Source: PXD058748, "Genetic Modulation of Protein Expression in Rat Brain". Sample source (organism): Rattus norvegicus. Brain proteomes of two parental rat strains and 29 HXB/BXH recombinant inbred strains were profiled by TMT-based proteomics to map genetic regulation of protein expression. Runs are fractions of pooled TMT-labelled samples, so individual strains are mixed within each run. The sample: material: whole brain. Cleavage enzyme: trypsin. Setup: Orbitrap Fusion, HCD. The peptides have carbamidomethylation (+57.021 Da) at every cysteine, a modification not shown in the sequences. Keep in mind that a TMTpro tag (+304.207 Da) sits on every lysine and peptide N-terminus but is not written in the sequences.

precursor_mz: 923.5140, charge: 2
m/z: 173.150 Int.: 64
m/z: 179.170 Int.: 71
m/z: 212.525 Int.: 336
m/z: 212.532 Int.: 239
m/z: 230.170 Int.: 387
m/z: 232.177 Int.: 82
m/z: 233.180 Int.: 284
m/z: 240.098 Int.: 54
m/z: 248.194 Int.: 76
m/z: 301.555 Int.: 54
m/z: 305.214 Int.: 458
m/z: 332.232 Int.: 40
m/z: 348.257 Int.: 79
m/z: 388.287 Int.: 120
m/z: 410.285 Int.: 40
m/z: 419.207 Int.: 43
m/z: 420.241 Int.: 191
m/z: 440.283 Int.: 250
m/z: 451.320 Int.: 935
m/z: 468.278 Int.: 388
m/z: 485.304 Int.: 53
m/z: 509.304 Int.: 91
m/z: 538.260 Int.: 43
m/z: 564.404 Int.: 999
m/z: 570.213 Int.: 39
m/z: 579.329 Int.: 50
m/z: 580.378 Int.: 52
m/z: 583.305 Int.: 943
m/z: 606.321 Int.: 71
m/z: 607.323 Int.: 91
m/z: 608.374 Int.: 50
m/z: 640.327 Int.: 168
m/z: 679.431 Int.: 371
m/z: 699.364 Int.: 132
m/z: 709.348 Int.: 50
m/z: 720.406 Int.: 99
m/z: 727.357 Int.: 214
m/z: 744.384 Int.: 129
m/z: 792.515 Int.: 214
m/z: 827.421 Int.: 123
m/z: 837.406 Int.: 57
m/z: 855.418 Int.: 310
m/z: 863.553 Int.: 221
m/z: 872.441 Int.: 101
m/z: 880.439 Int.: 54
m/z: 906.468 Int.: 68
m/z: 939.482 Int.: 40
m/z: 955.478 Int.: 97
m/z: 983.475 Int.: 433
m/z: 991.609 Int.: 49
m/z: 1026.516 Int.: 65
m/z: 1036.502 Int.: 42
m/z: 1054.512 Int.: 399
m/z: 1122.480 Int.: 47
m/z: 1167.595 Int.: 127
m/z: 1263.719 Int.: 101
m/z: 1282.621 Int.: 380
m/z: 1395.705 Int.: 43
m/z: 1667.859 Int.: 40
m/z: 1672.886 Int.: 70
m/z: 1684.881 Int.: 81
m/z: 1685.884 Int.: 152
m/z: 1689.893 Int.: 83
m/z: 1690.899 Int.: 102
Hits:
  YDGSQQALDLK	very strong, 99%
Modifications: only the fixed ones
Theoretical neutral mass: 1845.0129 Da
Precursor error: +0.3 ppm
Intensity explained: 67%
Bond coverage: 10 of 10
Assigned peaks: cleaved tag = 305.214, a1+ = 440.283, y1+ = 451.320, b1+ = 468.278, y2+ = 564.404, b2+ = 583.305, b3+ = 640.327, y3+ = 679.431, a4+ = 699.364, b4-H2O+ = 709.348, b4+ = 727.357, y4+ = 792.515, a5+ = 827.421, b5-H2O+ = 837.406, b5+ = 855.418, y5+ = 863.553, a6+ = 955.478, b6+ = 983.475, y6+ = 991.609, a7+ = 1026.516, b7-H2O+ = 1036.502, b7+ = 1054.512, b8+ = 1167.595, y9+ = 1263.719, b9+ = 1282.621, b10+ = 1395.705